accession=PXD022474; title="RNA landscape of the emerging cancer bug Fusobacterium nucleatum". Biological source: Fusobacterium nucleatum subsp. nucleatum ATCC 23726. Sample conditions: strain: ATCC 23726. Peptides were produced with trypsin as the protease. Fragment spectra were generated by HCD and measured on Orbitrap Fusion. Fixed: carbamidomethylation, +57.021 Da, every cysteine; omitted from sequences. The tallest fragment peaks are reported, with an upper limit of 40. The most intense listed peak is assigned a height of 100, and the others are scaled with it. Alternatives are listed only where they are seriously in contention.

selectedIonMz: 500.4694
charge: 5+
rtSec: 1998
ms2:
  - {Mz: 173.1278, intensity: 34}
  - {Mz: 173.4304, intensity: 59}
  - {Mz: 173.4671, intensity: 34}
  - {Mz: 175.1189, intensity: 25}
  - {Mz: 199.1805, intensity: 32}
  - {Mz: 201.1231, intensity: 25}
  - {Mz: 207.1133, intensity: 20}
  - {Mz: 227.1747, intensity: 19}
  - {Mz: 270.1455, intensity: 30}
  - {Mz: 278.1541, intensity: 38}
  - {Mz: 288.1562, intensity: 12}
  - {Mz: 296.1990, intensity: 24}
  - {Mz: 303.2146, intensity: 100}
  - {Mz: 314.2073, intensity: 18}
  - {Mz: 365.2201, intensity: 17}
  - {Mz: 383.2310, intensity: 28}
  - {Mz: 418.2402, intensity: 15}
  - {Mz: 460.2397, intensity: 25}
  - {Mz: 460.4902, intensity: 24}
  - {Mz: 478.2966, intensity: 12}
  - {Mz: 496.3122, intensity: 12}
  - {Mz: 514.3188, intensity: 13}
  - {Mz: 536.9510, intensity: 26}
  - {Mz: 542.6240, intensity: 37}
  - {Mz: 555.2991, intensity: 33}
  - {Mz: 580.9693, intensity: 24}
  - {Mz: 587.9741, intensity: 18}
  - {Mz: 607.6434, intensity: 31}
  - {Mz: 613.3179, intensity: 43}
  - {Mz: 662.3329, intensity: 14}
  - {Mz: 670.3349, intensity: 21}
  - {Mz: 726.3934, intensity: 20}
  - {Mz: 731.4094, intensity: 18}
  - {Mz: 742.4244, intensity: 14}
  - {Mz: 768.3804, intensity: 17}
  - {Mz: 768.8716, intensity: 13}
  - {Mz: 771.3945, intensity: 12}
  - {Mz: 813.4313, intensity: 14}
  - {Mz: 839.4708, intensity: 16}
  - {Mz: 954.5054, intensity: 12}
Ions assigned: 175.1189 [y1 +R] | 303.2146 [y2 +K] | 418.2402 [y3 +D] | 555.2991 [y4 +H] | 278.1541 [y4 2+] | 670.3349 [y5 +N[Deamidated]] | 613.3179 [y10 2+] | 813.4313 [y13 2+ +FRP] | 542.6240 [y13 3+] | 580.9693 [y14 3+ +D] | 662.3329 [y16 3+ +FP] | 227.1747 [b2 +LL] | 314.2073 [b3 +S] | 514.3188 [b5 +LS] | 296.1990 [b3-H2O] | 496.3122 [b5-H2O] | 199.1805 [a2] | 173.1278 [int(LS-CO)] | 201.1231 [int(LS)] | 270.1455 [int(SLS-H2O)] | 288.1562 [int(SLS)] | 726.3934 [int(PDFRPL)]
Peptide call: LLSLSFPDFRPLINNTN[Deamidated]HDKR
Reliability: favoured, 70%
Could also be: LLSLSFPDFRPLINN[Deamidated]TNHDKR (outside chance, 10%); LLSLSFPDFRPLIN[Deamidated]NTNHDKR (outside chance, 10%)
Protein: DNA polymerase III, beta subunit (dnaN, D5RAM5) | Neutral mass: 2497.311 Da